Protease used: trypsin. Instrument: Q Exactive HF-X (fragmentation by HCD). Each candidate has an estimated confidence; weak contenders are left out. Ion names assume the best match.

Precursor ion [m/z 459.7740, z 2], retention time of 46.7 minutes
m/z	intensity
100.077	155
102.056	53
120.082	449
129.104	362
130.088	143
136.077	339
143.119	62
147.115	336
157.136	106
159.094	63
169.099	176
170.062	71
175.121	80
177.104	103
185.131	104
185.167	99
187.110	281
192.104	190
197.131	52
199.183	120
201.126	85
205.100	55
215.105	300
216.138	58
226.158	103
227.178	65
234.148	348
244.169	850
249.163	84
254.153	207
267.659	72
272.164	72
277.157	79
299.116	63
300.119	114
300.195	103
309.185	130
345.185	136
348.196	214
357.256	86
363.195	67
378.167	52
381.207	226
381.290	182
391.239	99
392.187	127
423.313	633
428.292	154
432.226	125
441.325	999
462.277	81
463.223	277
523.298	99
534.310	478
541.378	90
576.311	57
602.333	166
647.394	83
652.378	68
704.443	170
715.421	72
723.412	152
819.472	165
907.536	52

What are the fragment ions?
147.115 y1; 244.169 y2; 357.256 y3; 428.292 y4; 541.378 y5; 704.443 y6; 819.472 y7; 215.105 b2; 378.167 b3; 129.104 y1-H2O; 130.088 y1-NH3; 226.158 y2-H2O; 187.110 a2; 348.196 YLA internal; 392.187 DYL internal; 463.223 DYLA internal; 136.077 imm Y

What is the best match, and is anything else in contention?
VDYLAIPK, probability 99%

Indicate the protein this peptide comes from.
UDP-N-acetylenolpyruvoylglucosamine reductase (murB, A0ABS7V360, Leuconostoc gelidum), residues 26 to 33.

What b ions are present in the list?
b2 and b3.

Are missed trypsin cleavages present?
No missed cleavages.